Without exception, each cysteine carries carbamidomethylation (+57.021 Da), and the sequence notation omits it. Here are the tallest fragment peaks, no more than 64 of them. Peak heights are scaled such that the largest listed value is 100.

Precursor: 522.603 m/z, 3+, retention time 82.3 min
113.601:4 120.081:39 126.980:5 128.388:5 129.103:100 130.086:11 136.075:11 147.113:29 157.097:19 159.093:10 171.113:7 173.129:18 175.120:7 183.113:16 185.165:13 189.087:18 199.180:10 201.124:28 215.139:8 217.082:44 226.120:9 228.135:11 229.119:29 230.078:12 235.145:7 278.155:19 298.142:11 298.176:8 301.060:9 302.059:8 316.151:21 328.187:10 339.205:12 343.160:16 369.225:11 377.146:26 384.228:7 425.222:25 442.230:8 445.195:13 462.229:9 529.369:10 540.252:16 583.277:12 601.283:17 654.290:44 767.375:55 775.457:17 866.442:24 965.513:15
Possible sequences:
1. GVSEVEVVINDFMK (prob. 0.99)
Modified residues: none | Chemical formula: C69H112N16O23S | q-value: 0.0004 | Stretches of unproven order: G1-V2, S3-E6
Peak assignments: immonium F = 120.081, a_2+ = 129.103, y_1-NH3+ = 130.086, y_1+ = 147.113, b_2+ = 157.097, int. SE-CO = 189.087, int. EV-CO = 201.124, int. SE = 217.082, b_3-H2O+ = 226.120, int. IN = 228.135, int. EV = 229.119, int. ND = 230.078, y_2+ = 278.155, int. VSE-H2O = 298.142, int. VSE = 316.151, int. VEV = 328.187, int. IND = 343.160, int. NDF = 377.146, y_3+ = 425.222, int. VIND = 442.230, int. SEVE = 445.195, y_4+ = 540.252, b_6-H2O+ = 583.277, b_6+ = 601.283, y_5+ = 654.290, y_6+ = 767.375, y_7+ = 866.442, y_8+ = 965.513

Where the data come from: Digest: trypsin. Peptides were fragmented with HCD.